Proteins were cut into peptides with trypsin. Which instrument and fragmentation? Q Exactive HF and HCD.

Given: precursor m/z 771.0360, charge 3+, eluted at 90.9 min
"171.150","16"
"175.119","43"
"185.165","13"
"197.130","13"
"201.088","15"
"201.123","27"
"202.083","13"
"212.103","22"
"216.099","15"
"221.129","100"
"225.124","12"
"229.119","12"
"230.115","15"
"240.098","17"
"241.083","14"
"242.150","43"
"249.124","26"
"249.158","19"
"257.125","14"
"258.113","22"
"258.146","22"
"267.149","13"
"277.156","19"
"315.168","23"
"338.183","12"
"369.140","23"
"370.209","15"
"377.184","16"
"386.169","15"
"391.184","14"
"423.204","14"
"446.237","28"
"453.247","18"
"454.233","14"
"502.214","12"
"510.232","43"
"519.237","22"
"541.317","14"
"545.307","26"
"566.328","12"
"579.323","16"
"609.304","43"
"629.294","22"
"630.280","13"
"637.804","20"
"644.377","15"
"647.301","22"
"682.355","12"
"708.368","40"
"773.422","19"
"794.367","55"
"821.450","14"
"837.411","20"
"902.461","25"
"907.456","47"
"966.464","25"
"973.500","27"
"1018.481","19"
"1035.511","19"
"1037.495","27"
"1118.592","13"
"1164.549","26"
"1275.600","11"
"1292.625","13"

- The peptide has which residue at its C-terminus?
  R (arginine).

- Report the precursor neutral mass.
  2310.086 Da, obtained as 3 × (m/z − 1.00728).

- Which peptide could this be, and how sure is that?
  LQQTIAETNQM(ox)AEEVVSTM(ox)R (0.99)

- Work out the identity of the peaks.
  y(5) at 609.304; b(2) at 242.150; y(4) at 510.232; y(1) at 175.119; y(6) at 708.368; y(4)-CH4SO at 446.237; y(9)-CH4SO at 973.500; y(9) at 1037.495; y(5)-CH4SO at 545.307; y(8) at 966.464; y(8)-CH4SO at 902.461; y(3)²⁺ at 212.103; y(7) at 837.411; b(4)-H2O at 453.247; y(6)-CH4SO at 644.377; b(3) at 370.209; y(3) at 423.204; b(4)-NH3 at 454.233; b(5)-H2O at 566.328; b(2)-NH3 at 225.124

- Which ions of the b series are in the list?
  b2 and b3.

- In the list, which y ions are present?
  y1, y3, y4, y5, y6, y7, y8 and y9.

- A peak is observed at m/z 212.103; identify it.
  That peak, m/z 212.103, is y(3)²⁺: the last 3 residues (TMR), charge 2+.

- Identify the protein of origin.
  ABC-type antigen peptide transporter (haf-2, O02086, Caenorhabditis elegans), residues 380 to 399.